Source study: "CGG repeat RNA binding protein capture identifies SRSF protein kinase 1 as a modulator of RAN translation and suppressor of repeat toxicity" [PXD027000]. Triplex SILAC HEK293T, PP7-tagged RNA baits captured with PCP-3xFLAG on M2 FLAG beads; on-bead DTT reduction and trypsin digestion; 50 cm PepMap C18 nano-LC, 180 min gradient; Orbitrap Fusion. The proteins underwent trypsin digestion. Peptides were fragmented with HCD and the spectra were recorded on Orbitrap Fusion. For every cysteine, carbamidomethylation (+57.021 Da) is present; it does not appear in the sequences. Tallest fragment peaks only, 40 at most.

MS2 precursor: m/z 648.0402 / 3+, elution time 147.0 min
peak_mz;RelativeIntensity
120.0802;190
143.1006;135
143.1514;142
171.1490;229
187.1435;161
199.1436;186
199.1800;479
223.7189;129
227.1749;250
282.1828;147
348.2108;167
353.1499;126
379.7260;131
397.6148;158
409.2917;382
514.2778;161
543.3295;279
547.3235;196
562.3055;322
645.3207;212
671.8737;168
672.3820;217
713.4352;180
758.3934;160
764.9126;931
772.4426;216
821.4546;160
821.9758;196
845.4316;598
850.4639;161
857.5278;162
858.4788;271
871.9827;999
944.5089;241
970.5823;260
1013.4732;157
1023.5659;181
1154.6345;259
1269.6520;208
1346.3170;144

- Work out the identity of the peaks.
  514.2778,y4
645.3207,y5 +M
758.3934,y6 +L
845.4316,y7 +S
944.5089,y8 +V
1154.6345,y10 +PL
1269.6520,y11 +D
858.4788,y15 2+
227.1749,b2 +IL
821.4546,b15-NH3 2+
199.1800,a2
348.2108,internal-PNK[+8.0142]
562.3055,internal-PNK[+8.0142]VD

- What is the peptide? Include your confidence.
  1. ILPNK[+8.0142]VDPLVSLMMVEK[+8.0142] [near certain]

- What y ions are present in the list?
  y4, y5, y6, y7, y8, y10, y11 and y15.

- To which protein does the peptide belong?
  26S proteasome regulatory subunit 8 (PSMC5, P62195), residues 126 to 142.

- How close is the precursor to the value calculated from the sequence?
  The error is -1.3 ppm, given a calculated m/z of 648.0411.